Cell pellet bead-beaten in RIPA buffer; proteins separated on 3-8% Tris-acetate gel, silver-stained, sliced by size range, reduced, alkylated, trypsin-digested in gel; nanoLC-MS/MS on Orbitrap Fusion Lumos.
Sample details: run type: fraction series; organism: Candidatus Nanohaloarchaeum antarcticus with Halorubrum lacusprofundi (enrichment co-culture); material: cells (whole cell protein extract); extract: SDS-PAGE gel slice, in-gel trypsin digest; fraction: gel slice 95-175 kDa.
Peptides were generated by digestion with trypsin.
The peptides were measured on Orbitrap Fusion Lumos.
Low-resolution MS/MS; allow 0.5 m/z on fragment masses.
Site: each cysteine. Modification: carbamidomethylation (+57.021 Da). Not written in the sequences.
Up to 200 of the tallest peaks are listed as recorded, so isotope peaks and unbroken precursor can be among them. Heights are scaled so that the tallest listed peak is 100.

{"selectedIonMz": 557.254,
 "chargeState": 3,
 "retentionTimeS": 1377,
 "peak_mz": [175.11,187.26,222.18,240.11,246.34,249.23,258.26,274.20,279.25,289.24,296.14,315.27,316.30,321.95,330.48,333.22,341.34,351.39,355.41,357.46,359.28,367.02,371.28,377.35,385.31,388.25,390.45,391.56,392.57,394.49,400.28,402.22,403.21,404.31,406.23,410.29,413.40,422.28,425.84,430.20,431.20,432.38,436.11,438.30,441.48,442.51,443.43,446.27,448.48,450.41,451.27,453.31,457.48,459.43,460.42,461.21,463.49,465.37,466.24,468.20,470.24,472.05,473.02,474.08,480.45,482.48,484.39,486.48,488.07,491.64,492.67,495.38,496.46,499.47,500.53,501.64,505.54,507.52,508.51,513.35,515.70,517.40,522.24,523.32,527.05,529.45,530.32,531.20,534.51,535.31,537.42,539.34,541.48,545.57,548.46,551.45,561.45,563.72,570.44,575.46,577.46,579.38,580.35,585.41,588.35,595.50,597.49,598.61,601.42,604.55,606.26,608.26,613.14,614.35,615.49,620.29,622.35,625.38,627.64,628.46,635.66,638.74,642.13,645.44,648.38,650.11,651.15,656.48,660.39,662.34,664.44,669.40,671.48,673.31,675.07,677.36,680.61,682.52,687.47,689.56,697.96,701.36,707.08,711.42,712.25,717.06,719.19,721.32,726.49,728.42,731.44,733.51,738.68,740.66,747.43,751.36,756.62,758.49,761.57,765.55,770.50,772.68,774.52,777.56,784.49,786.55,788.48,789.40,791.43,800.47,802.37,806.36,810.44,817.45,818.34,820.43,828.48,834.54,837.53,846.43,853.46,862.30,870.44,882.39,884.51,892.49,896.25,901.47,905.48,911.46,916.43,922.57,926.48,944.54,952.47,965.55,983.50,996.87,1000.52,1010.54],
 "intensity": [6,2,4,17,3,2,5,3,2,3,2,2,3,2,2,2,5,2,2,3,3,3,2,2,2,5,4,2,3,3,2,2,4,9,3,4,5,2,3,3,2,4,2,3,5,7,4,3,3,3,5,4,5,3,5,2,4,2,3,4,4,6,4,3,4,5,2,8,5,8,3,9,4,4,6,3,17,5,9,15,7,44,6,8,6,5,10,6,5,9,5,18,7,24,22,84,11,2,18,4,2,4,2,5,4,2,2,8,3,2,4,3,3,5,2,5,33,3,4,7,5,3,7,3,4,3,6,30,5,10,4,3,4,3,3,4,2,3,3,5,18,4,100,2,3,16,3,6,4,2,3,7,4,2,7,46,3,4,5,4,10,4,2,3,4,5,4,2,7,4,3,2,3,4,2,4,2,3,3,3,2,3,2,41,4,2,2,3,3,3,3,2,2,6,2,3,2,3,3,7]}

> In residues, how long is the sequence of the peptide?
Length: 14 residues.

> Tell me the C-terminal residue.
Arginine (R)

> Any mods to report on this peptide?
No modifications to list.

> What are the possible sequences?
EKTGDEKMEAFNDR (confident, 99%)

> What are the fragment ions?
y3 = 404.31; y5 = 622.35; y6 = 751.36; y7 = 882.39; y8 = 1010.54; y9++ = 570.44; y11++ = 656.48; y12++ = 707.08; b3 = 359.28; y9-H2O++ = 561.45; y12-H2O++ = 697.96; b2-H2O = 240.11; b5-H2O = 513.35

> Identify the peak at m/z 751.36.
m/z: 751.36 | Ion: y6 | Description: the last 6 residues (EAFNDR), charge 1+

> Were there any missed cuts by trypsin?
Yes, 2: after K2 and K7.

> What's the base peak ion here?
m/z 707.08 = y12++; the last 12 residues (TGDEKMEAFNDR), charge 2+.